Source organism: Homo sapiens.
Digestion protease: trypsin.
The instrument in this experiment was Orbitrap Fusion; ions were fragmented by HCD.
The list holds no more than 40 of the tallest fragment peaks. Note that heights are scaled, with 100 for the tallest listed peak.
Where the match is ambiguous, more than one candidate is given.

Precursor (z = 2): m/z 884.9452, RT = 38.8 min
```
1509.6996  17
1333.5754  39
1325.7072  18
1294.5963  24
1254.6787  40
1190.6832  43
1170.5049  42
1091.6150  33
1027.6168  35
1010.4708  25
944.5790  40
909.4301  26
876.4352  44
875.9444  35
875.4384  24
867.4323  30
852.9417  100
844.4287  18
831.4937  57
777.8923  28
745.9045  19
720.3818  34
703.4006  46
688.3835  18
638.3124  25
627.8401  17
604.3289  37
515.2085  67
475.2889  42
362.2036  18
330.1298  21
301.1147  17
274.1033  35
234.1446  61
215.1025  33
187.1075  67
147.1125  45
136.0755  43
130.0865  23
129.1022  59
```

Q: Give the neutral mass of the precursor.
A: First m/z − 1.00728, then × 2: 1767.876 Da.

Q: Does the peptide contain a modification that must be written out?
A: Yes, the peptide has oxidation on M7.

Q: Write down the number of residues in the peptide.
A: 15 residues in total.

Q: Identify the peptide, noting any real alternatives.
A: DVDNAYM[+15.9949]IKVELQSK
ID confidence: 99%

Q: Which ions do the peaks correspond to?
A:
  147.1125 y1
  234.1446 y2
  362.2036 y3
  475.2889 y4
  604.3289 y5
  703.4006 y6
  831.4937 y7
  944.5790 y8
  1091.6150 y9
  1254.6787 y10
  627.8401 y10(2+)
  1325.7072 y11
  720.3818 y12(2+)
  777.8923 y13(2+)
  215.1025 b2
  330.1298 b3
  515.2085 b5
  1294.5963 b11
  129.1022 y1-H2O
  130.0865 y1-NH3
  1027.6168 y9-CH4SO
  1190.6832 y10-CH4SO
  688.3835 y12-CH4SO(2+)
  187.1075 a2
  852.9417 prec-CH4SO(2+)
  875.9444 prec-H2O(2+)
  876.4352 prec-NH3(2+)
  301.1147 internal-DNA
  136.0755 Y immonium

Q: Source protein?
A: Keratin, type II cytoskeletal 2 epidermal (KRT2, P35908), residues 288 to 302.